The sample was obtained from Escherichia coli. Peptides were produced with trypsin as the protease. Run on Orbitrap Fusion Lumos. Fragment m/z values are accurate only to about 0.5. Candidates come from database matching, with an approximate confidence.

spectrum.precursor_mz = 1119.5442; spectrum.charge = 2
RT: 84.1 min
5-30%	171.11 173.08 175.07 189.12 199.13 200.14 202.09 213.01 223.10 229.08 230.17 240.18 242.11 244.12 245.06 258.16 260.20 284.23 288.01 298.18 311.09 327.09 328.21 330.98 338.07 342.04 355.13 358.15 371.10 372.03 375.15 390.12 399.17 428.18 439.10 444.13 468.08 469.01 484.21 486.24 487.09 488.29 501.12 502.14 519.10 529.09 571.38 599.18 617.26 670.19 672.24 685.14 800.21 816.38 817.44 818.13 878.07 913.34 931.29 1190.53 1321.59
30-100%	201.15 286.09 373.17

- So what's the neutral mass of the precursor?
  Evaluating 2 × (m/z − 1.00728) gives 2237.074 Da.

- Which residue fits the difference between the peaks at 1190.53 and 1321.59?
  The step is 131.06; methionine (M) has residue mass 131.04 and matches it.

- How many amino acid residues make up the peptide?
  Number of residues: 21.

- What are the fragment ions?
  171.11 is b2 | 242.11 is y2-H2O | 258.16 is a3 | 260.20 is y2 | 286.09 is b3 | 355.13 is y3-H2O | 371.10 is a4 | 373.17 is y3 | 399.17 is b4 | 486.24 is b5 | 488.29 is y4 | 617.26 is y5 | 816.38 is y7 | 817.44 is y7 iso1 | 1190.53 is y11 | 1321.59 is y12

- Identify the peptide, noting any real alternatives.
  IGDISTSNEMSTADAKEDLIK
Est. probability: 0.99

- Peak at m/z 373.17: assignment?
  m/z: 373.17 | Ion: y3 | Description: the last 3 residues (LIK), charge 1+

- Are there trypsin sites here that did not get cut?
  It contains 1, located after K16.